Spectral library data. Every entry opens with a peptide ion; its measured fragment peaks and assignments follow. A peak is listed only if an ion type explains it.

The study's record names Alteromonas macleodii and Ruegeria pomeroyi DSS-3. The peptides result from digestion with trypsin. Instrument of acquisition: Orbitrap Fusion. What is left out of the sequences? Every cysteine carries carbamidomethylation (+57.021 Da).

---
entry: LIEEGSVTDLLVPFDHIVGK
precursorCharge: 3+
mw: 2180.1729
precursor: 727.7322
mz_values: [199.181, 201.123, 204.134, 217.082, 227.176, 229.119, 231.098, 241.082, 243.134, 251.151, 259.093, 303.203, 316.114, 330.166, 342.202, 356.218, 360.156, 366.177, 400.162, 416.289, 443.250, 456.751, 497.215, 553.347, 610.299, 668.370, 709.366, 815.440, 894.484, 912.495, 926.447, 944.456, 1011.563, 1039.530, 1057.542, 1124.646, 1237.734, 1352.761, 1453.811, 1454.807]
intensity_values: [873, 65, 119, 36, 324, 34, 34, 71, 55, 43, 61, 90, 37, 81, 39, 67, 45, 41, 33, 48, 57, 214, 212, 137, 299, 93, 265, 79, 67, 999, 76, 162, 225, 42, 51, 121, 45, 48, 70, 79]
label: ["a2", "internal VT", "y2", "internal TD", "b2", "internal DL", "internal EE-CO", "internal EE-H2O", "internal IE", "internal HI", "internal EE", "y3", "internal EEG", "internal TDL", "internal DLL", "b3", "internal PFD", "internal DHI", "internal FDH", "y4", "internal TDLL", "y8++", "internal PFDH", "y5", "internal PFDHI", "y6", "internal PFDHIV", "y7", "y8-H2O", "y8", "b9-H2O", "b9", "y9", "b10-H2O", "b10", "y10", "y11", "y12", "y13", "y13 13C"]
Estimated confidence: high

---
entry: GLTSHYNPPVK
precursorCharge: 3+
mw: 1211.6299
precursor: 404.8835
mz_values: [171.113, 220.647, 244.165, 246.181, 294.181, 308.135, 326.145, 343.233, 378.177, 415.171, 422.276, 427.729, 440.286, 471.246, 478.239, 489.210, 502.203, 512.227, 521.768, 554.330, 717.392, 755.345, 854.449]
intensity_values: [290, 59, 99, 116, 94, 198, 217, 244, 98, 159, 80, 742, 999, 252, 62, 87, 75, 59, 252, 217, 480, 92, 114]
label: ["b2", "y4++", "a3", "y2", "internal PPV", "internal TSH-H2O", "internal TSH", "y3", "b7-H2O++", "internal HYN", "y4-H2O", "y7++", "y4", "y8++", "b5-H2O", "internal TSHY", "internal SHYN", "internal HYNP", "y9++", "y5", "y6", "b7-H2O", "y7"]
Estimated confidence: high

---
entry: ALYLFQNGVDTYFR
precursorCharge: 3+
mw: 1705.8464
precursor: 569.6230
mz_values: [157.134, 158.092, 175.119, 185.128, 189.087, 217.082, 233.164, 243.109, 249.160, 261.159, 271.138, 276.135, 277.156, 305.160, 322.187, 348.192, 433.279, 447.196, 461.273, 468.225, 485.253, 586.297, 608.340, 683.314, 701.325, 800.394, 857.412, 907.454, 954.427, 971.460, 1082.492]
intensity_values: [571, 36, 284, 261, 61, 25, 70, 34, 222, 28, 26, 146, 183, 101, 169, 341, 26, 30, 40, 31, 164, 450, 25, 143, 999, 88, 134, 29, 70, 159, 36]
label: ["a2", "y1-NH3", "y1", "b2", "internal DT-CO", "internal DT", "internal LF-CO", "internal QN", "internal LY-CO", "internal LF", "internal NGV", "internal FQ", "internal LY", "y2-NH3", "y2", "b3", "a4", "internal FQNG", "b4", "y3-NH3", "y3", "y4", "b5", "y5-H2O", "y5", "y6", "y7", "b8", "y8-NH3", "y8", "y9-NH3"]
Estimated confidence: high